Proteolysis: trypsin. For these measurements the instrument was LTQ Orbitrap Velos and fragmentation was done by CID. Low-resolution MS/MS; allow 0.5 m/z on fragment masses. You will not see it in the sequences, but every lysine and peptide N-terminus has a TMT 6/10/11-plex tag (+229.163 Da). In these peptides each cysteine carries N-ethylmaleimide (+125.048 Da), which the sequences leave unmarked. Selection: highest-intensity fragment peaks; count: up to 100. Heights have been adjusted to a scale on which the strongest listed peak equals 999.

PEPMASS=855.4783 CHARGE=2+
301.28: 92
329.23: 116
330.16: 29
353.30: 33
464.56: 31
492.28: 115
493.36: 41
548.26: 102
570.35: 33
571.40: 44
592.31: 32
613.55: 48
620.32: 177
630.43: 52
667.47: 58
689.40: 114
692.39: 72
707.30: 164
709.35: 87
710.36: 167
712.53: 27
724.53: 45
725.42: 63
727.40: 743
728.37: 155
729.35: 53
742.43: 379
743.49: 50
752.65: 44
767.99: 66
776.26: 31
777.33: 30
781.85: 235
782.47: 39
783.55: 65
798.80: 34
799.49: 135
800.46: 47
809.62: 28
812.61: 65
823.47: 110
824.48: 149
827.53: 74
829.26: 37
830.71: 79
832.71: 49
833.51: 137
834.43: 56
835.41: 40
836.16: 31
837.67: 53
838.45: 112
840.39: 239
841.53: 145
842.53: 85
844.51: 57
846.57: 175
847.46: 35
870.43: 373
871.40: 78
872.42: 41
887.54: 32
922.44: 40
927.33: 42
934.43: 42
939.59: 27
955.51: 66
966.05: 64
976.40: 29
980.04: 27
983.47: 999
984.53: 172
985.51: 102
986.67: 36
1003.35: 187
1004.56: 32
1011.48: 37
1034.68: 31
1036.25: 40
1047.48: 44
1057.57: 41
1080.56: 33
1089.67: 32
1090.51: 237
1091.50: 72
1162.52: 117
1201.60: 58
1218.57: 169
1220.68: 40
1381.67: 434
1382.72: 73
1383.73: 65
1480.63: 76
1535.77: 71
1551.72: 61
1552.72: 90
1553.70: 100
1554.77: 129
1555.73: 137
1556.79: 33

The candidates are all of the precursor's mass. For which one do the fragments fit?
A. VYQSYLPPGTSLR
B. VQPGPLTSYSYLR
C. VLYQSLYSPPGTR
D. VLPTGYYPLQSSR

Option A, VYQSYLPPGTSLR. Matched ions (b and y): 15 for A, 4 for B, 4 for C and 3 for D.

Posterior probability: 99%
Marked peaks:
a1 301.28
b1 329.23
b2 492.28
b2 iso1 493.36
a3 592.31
b3 620.32
y6 630.43
b4-H2O 689.40
b4 707.30
y7-H2O 709.35
y7-NH3 710.36
y7 727.40
y7 iso1 728.37
y8-NH3 823.47
y8 840.39
y8 iso1 841.53
prec-H2O 2+ 846.57
b5 870.43
b5 iso1 871.40
a6 955.51
b6 983.47
b6 iso1 984.53
b7 1080.56
y10 1090.51
y10 iso1 1091.50
y11-NH3 1201.60
y11 1218.57
y12 1381.67
y12 iso1 1382.72
b12 1535.77